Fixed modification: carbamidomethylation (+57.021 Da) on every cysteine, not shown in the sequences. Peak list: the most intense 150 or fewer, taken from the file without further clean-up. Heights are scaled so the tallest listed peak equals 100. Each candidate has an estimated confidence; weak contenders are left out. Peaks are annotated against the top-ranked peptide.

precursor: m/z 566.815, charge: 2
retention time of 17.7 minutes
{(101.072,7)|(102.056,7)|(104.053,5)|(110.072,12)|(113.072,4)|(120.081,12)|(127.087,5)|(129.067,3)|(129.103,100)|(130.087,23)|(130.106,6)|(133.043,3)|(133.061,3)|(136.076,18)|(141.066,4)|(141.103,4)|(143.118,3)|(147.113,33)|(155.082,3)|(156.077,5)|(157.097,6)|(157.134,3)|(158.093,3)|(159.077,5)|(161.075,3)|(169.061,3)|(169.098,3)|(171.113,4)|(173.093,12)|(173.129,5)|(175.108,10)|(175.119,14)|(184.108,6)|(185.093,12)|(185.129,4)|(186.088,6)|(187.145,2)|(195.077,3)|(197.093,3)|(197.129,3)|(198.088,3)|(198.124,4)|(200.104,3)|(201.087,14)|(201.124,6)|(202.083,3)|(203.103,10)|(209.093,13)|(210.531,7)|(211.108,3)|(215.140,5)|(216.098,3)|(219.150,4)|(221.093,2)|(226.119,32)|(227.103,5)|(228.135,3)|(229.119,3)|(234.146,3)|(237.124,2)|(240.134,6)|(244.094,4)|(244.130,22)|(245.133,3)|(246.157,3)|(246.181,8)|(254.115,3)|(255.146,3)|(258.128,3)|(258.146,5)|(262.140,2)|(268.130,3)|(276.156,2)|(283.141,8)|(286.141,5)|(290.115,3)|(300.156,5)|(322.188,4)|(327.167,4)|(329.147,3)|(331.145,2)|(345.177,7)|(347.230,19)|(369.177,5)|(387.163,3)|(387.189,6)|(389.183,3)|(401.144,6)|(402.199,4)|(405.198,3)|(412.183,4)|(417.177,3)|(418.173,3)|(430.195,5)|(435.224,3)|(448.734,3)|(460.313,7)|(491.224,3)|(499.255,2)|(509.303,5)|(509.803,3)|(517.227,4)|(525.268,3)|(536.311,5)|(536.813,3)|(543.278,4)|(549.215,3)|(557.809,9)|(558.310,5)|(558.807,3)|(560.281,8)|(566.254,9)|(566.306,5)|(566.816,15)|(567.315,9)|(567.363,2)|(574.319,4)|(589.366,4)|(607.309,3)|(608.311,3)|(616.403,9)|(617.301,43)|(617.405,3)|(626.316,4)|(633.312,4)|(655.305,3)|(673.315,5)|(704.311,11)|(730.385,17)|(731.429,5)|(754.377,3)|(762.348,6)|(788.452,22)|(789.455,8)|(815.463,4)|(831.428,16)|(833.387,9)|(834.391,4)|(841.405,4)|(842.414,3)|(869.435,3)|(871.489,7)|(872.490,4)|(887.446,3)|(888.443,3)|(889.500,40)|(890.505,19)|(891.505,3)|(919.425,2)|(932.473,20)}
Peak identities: 147.113: y1, 246.181: y2, 347.230: y3, 460.313: y4, 616.403: y6, 731.429: y7, 788.452: y8, 889.500: y9, 509.303: y10^2+, 244.130: b2, 345.177: b3, 402.199: b4, 517.227: b5, 673.315: b7, 887.446: b9, 129.103: y1-H2O, 130.087: y1-NH3, 871.489: y9-H2O, 226.119: b2-H2O, 227.103: b2-NH3, 327.167: b3-H2O, 655.305: b7-H2O, 869.435: b9-H2O, 435.224: b9-H2O^2+, 557.809: p-H2O^2+, 566.816: p^2+, 329.147: GDGV internal, 130.106: y1-H2O M+1, 245.133: b2 M+1, 509.803: y10^2+ M+1, 558.310: p-H2O^2+ M+1, 558.807: p-H2O^2+ M+2, 567.315: p^2+ M+1, 617.405: y6 M+1, 789.455: y8 M+1, 872.490: y9-H2O M+1, 888.443: b9 M+1, 890.505: y9 M+1, 891.505: y9 M+2
ID: DKTGDGVITVK, high, 99%
Mods: none; Chemical formula: C48H85N13O18; Protein: Calcyphosin-like protein (LOC116299150, A0A6P8ICR7); Position in protein: 122-132; Observed mass: 1131.615 Da; Termini: one end was not made by the enzyme

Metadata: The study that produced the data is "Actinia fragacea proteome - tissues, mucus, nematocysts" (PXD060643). This one is from Actinia fragacea. Conditions of this sample: extract: SDT buffer protein extract, trypsin digest. Cleaved with trypsin. Mass spectrometer Q Exactive HF, fragmentation HCD.